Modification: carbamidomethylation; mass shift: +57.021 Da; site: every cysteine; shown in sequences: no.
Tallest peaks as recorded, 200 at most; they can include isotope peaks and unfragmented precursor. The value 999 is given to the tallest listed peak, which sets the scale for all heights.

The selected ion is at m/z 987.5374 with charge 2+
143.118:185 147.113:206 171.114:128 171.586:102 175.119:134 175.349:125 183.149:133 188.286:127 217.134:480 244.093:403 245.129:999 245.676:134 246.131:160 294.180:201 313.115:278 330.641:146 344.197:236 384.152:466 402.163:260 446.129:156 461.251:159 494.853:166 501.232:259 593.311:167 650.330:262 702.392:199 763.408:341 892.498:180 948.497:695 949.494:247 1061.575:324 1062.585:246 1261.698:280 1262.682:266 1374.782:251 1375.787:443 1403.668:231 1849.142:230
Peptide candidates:
  DQSAVVLSLLGQLGNNAFK, probability 99%
Modified residues: none
Explained intensity: 54%
Backbone bonds with an ion: 12 of 18
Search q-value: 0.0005
Fragment assignments: int. AV-CO (143.118); y1 (147.113); int. AV (171.114); b2 (244.093); y2 (294.180); b3-H2O (313.115); b4-H2O (384.152); b4 (402.163); y4-H2O (461.251); b5 (501.232); y5 (593.311); y6 (650.330); y7 (763.408); y9 (948.497); y9 M+1 (949.494); y10 (1061.575); y10 M+1 (1062.585); y12 (1261.698); y13 (1374.782)

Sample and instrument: Proteolysis: trypsin. The fragments were produced by HCD.